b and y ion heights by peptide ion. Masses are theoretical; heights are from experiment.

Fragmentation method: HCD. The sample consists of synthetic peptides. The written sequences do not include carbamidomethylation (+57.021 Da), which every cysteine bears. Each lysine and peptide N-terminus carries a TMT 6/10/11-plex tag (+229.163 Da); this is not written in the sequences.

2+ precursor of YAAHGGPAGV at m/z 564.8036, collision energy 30
| 393.708 | 999 | = b6 2+
| 477.753 | 799 | = b8 2+
| 506.264 | 589 | = b9 2+
| 343.198 | 310 | = y4
| 442.235 | 310 | = b7 2+
| 535.308 | 290 | = b3
| 672.367 | 290 | = b4
| 786.410 | 270 | = b6
| 365.198 | 160 | = b5 2+
| 729.388 | 160 | = b5
| 400.219 | 110 | = y5
| 457.241 | 90 | = y6
| 594.299 | 50 | = y7
| 393.234 | 40 | = b1
| 246.145 | 20 | = y3
| 175.108 | 10 | = y2

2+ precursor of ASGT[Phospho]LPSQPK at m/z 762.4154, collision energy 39
| 473.328 | 999 | = y2
| 785.472 | 549 | = y5
| 376.276 | 240 | = y1
| 301.207 | 220 | = b1
| 388.239 | 140 | = b2
| 898.556 | 120 | = y6
| 445.261 | 90 | = b3
| 688.419 | 70 | = y4
| 601.387 | 60 | = y3
| 393.240 | 20 | = y5 2+

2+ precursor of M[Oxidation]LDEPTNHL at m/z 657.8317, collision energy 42
| 269.161 | 999 | = y2
| 734.359 | 450 | = b4
| 605.317 | 320 | = b3
| 377.206 | 230 | = b1
| 383.204 | 130 | = y3
| 581.304 | 130 | = y5
| 490.290 | 80 | = b2
| 1046.503 | 60 | = b7
| 932.460 | 50 | = b6
| 484.251 | 40 | = y4
| 710.347 | 20 | = y6
| 831.412 | 20 | = b5
| 132.102 | 10 | = y1

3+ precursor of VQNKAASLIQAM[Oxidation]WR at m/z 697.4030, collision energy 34
| 692.440 | 999 | = b9 2+
| 635.898 | 839 | = b8 2+
| 756.469 | 559 | = b10 2+
| 535.840 | 509 | = b6 2+
| 579.356 | 490 | = b7 2+
| 175.119 | 470 | = y1
| 791.988 | 470 | = b11 2+
| 329.239 | 430 | = b1
| 500.321 | 430 | = b5 2+
| 464.803 | 330 | = b4 2+
| 361.198 | 170 | = y2
| 865.505 | 170 | = b12 2+
| 881.485 | 140 | = y13 2+
| 457.297 | 130 | = b2
| 958.545 | 90 | = b13 2+
| 571.340 | 80 | = b3
| 707.329 | 80 | = y5
| 817.456 | 60 | = y12 2+
| 1020.530 | 50 | = y8
| 579.271 | 40 | = y4
| 1091.567 | 40 | = y9
| 1162.604 | 40 | = y10

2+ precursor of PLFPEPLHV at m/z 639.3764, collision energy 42
| 587.375 | 999 | = b3
| 255.145 | 739 | = y2
| 440.307 | 609 | = b2
| 813.471 | 480 | = b5
| 465.282 | 70 | = y4
| 1023.608 | 70 | = b7
| 910.524 | 60 | = b6
| 684.428 | 30 | = b4
| 327.223 | 20 | = b1
| 368.229 | 20 | = y3
| 691.377 | 20 | = y6

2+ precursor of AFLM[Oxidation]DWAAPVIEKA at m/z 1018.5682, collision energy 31
| 885.561 | 999 | = y6
| 956.598 | 460 | = y7
| 823.422 | 450 | = b5
| 447.313 | 400 | = y2
| 1213.714 | 390 | = y9
| 448.276 | 360 | = b2
| 561.360 | 340 | = b3
| 1027.635 | 330 | = y8
| 301.207 | 260 | = b1
| 576.355 | 250 | = y3
| 1151.576 | 230 | = b8
| 689.440 | 210 | = y4
| 974.044 | 170 | = b13 2+
| 1080.539 | 160 | = b7
| 1328.741 | 150 | = y10
| 708.395 | 100 | = b4